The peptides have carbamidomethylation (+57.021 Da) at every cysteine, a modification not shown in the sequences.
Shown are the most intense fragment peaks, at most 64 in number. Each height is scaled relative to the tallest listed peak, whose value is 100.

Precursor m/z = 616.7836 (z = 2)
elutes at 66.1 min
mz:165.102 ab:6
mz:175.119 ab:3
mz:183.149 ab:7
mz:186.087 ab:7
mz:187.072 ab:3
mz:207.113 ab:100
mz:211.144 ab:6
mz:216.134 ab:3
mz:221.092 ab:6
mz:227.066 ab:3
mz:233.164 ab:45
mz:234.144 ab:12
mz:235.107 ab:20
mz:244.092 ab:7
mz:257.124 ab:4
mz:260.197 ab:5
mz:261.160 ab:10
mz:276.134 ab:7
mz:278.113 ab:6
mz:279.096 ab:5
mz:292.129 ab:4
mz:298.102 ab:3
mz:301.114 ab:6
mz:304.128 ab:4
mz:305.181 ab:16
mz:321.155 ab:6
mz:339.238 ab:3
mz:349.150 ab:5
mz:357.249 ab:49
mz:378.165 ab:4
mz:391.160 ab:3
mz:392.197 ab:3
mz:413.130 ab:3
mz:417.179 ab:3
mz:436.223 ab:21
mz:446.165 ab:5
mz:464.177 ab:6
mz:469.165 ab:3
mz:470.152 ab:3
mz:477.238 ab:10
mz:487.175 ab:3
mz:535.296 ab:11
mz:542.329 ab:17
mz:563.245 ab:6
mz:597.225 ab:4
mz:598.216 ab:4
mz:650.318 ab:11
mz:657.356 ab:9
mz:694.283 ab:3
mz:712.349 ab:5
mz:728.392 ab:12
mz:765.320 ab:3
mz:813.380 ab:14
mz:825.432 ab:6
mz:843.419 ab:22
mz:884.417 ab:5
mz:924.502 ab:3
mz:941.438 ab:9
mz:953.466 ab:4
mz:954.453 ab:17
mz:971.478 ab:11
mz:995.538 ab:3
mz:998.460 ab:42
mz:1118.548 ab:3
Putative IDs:
1. AYGGAYDVMASK (prob. 99%)
Mods: none
Chemical formula: C54H81N13O18S
Mass error: -1.4 ppm
Matched intensity: 48%
Backbone bonds with an ion: 9 of 11
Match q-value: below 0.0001
Protein: Propionyl-CoA carboxylase beta chain (pccB, Q5LUG0)
Residues: 401-412
Organism: Ruegeria pomeroyi
Precursor neutral mass: 1231.553 Da
Fragment assignments:
ion	m/z
internal GGA	186.087
a2	207.113
y2-18	216.134
internal YG	221.092
y2	234.144
b2	235.107
internal YGG	278.113
internal YD	279.096
b3	292.129
y3	305.181
a4	321.155
b4	349.150
internal YDV	378.165
internal DVMA	417.179
y4	436.223
y5	535.296
y6	650.318
y7	813.380
y8	884.417
y9	941.438
y10	998.460
Likely interfering peptide: LFQDADGQPLK, charge 2, m/z 616.32; its peaks: y2 260.197, b2 261.160, y3 357.249, y5 542.329, y6 657.356, y7 728.392, y8 843.419, y9 971.478, y10 1118.548

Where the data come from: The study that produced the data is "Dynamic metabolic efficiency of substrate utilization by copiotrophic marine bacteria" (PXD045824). Species in the dataset: Alteromonas macleodii and Ruegeria pomeroyi DSS-3. Experimental condition: strain: DSS-3; material: cells; medium: acetate. Digestion protease: trypsin. Recorded on Orbitrap Fusion.